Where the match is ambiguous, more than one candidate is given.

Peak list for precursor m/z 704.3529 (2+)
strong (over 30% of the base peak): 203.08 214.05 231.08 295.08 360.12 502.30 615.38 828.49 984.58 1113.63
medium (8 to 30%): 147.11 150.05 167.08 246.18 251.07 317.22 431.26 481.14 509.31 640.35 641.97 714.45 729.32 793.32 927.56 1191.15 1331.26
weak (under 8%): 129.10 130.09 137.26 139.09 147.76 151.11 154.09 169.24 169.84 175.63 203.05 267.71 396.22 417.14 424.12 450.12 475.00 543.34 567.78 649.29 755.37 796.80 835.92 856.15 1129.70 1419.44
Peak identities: 984.58 [y10] | 295.08 [b2] | 828.49 [y8] | 1113.63 [y11] | 615.38 [y6] | 502.30 [y5] | 231.08 [b2-CH4SO] | 360.12 [b3-CH4SO] | 431.26 [y4] | 714.45 [y7] | 246.18 [y2] | 317.22 [y3] | 927.56 [y9] | 147.11 [y1] | 481.14 [b4] | 729.32 [b7-CH4SO] | 793.32 [b7] | 129.10 [y1-H2O] | 417.14 [b4-CH4SO] | 424.12 [b3] | 130.09 [y1-NH3]
Possible peptides:
1) M(+15.99)M(+15.99)EGVNVLANAVK (confidence 99%)
Chemical formula: C58H102N16O20S2 | Monoisotopic mass: 1406.6898 Da | Mass error: +1.0 ppm | Bonds covered: 11 of 12 | Organism: Candidatus Thiodictyon | Neutral mass: 1406.691 Da | Order taken from the database: none

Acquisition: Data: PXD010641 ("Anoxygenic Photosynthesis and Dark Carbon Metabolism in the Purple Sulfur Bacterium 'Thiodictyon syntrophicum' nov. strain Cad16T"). The specimen is from Candidatus Thiodictyon syntrophicum str. Cad16. Proteins were digested with trypsin. Acquisition: HCD on Q Exactive.